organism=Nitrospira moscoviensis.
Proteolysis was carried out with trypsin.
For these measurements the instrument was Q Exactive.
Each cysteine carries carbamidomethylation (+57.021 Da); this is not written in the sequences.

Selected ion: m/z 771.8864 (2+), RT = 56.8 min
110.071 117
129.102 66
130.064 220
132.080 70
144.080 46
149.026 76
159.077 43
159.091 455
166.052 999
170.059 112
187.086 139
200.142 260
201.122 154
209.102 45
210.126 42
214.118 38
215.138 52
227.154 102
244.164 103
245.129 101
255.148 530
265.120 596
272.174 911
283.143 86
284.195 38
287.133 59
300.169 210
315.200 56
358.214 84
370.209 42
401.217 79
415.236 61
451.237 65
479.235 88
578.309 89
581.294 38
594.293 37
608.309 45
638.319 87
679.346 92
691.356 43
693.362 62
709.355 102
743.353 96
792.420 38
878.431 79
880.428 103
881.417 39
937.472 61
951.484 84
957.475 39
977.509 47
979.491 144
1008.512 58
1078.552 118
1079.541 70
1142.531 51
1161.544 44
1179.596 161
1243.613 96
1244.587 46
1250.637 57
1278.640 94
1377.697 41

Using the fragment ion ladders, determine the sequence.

For precursor m/z 771.8864 and charge 2+: neutral mass 1541.758 Da.

Reading the y ions from the C-terminus, with water plus a proton (19.018) as the start:
y1 166.052: +147.034 = M(+15.99)
y2 265.120: +99.068 = V
y ion 743.353: +478.233 = an unread stretch
y ion 957.475: +214.122 = maybe L/I + T; order not shown
y ion 1243.613: +286.138 = an unread stretch
MH+ exceeds the last y ion by 299.15, corresponding to maybe L/I + W; order not shown

b series (read from the N-terminus; start 1.007, a proton):
b2 300.169: +299.162 = maybe L/I + W; order not shown
b3 401.217: +101.048 = T
b ion 937.472: +536.255 = an unread stretch
b ion 1008.512: +71.040 = A
b ion 1179.596: +171.084 = maybe G + N; order not shown
Mass difference, last b ion to MH+ minus H2O: 345.16 = an unread stretch

The complement of y 957.475 lies 185.08 from b 401.217: maybe A + N, or G + Q; order not shown
The complement of y 743.353 lies 137.05 from b 937.472: H
The complement of y 265.120 lies 99.06 from b 1179.596: V

That gives {299.162}T{185.08}{214.122}HA{171.084}VVM[Oxidation]; these steps do not settle the rest.

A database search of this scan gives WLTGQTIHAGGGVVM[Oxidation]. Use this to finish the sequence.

WL weighs 299.163, for the gap of 299.162.
GQ weighs 185.080, for the gap of 185.08.
TI weighs 214.132, for the gap of 214.122.
GGG weighs 171.064, for the gap of 171.084.
Calculated mass 1541.766 Da; observed 1541.758 Da.

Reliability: firm
Ion assignments: 166.05 -> y1, 265.12 -> y2, 743.35 -> y8, 957.48 -> y10, 1243.61 -> y13, 300.17 -> b2, 401.22 -> b3, 937.47 -> b8, 1008.51 -> b9, 1179.60 -> b12, 1278.64 -> b13, 201.12 -> y2-CH4SO, 679.35 -> y8-CH4SO, 1078.55 -> y12-CH4SO, 581.29 -> b12-H2O++, 272.17 -> a2, 159.08 -> int. TG, 209.10 -> int. HA, 214.12 -> int. GGV, 215.14 -> int. LT, 287.13 -> int. TGQ, 110.07 -> Imm-H, 159.09 -> Imm-W